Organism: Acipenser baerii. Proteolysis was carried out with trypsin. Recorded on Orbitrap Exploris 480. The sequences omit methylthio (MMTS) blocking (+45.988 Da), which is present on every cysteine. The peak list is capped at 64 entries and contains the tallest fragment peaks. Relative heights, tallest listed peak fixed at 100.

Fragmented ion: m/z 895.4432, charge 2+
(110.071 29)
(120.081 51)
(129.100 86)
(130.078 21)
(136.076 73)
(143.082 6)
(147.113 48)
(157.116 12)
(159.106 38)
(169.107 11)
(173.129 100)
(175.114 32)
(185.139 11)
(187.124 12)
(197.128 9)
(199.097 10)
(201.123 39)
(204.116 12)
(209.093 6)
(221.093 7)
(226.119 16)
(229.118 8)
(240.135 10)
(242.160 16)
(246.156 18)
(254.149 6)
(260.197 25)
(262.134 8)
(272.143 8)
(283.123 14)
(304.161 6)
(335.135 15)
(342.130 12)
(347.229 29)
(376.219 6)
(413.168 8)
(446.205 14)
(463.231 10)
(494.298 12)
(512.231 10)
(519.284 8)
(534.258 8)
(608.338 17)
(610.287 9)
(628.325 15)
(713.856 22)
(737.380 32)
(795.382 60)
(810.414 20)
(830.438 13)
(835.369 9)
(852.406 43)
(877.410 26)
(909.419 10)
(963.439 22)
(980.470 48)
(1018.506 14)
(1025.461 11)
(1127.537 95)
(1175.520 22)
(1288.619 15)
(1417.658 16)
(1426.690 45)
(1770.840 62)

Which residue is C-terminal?
K = lysine.

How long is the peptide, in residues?
15 residues.

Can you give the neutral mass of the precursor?
Mass (neutral) 1788.872 Da, computed as (m/z − 1.00728) × 2.

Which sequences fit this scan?
SIYGNKFQDENFSLK - 99%

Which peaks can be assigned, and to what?
y1 147.11, y2 260.20, y3 347.23, y4 494.30, y5 608.34, y6 737.38, y7 852.41, y8 980.47, y9 1127.54, y10²⁺ 628.33, y12 1426.69, y12²⁺ 713.86, y13²⁺ 795.38, b2 201.12, b7 810.41, y8-NH3 963.44, a2 173.13, YG internal 221.09, YGN internal 335.14, YGNK internal 463.23, imm. F 120.08, imm. Y 136.08

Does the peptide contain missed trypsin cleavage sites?
1 left uncut: after K6.